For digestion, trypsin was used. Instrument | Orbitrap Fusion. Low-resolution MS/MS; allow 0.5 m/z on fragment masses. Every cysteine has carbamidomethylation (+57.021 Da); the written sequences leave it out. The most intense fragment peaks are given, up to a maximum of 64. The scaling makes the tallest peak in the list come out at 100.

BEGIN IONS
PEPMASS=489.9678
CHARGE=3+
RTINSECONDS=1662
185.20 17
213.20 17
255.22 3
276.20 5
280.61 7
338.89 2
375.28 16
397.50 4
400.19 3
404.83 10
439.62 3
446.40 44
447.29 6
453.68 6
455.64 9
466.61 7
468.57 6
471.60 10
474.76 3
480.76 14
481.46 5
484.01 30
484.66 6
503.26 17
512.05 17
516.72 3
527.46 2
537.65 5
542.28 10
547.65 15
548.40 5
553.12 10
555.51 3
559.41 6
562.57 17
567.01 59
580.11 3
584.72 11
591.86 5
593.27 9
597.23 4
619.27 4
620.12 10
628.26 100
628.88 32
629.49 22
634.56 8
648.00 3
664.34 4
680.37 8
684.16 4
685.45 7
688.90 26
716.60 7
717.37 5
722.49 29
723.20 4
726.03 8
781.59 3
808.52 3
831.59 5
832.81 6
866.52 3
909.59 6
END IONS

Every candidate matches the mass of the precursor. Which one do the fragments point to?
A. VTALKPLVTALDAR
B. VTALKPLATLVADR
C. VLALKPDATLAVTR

C = VLALKPDATLAVTR. The counts of b and y ions that match are 4 for A, 4 for B and 16 for C.

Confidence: confident
Ions assigned: 628.26 -> y12^2+, 446.40 -> y4, 484.01 -> parent-18^3+, 185.20 -> a2, 213.20 -> b2, 512.05 -> b10^2+, 375.28 -> y3, 547.65 -> b11^2+, 404.83 -> b8^2+, 542.28 -> y5-17, 455.64 -> b9^2+, 593.27 -> y11^2+, 447.29 -> y4 isotope, 559.41 -> y5, 909.59 -> b9, 276.20 -> y2, 397.50 -> b4, 808.52 -> b8